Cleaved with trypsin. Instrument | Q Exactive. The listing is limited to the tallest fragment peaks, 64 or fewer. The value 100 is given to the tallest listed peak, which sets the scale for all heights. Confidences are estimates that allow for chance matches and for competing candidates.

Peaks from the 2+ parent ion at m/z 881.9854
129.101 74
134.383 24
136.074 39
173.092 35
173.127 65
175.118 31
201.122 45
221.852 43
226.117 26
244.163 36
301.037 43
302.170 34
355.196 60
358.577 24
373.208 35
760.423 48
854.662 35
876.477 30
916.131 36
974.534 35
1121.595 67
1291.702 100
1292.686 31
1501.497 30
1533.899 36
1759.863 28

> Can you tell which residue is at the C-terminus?
Arginine (R)

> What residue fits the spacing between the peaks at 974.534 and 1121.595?
A difference of 147.061 is observed; it matches phenylalanine (F), residue mass 147.068.

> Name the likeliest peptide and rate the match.
TVTAVGLFVDQSELKR (0.99)

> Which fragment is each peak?
173.092 is TA internal | 173.127 is a2 | 175.118 is y1 | 201.122 is b2 | 302.170 is b3 | 355.196 is b4-H2O | 373.208 is b4 | 760.423 is y6 | 974.534 is y8 | 1121.595 is y9 | 1291.702 is y11

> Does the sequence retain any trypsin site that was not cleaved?
Yes; the enzyme missed 1, after K15.

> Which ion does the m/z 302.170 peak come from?
The identity of the m/z 302.170 peak is b3: the first 3 residues (TVT), charge 1+.

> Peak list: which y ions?
y1, y6, y8, y9 and y11.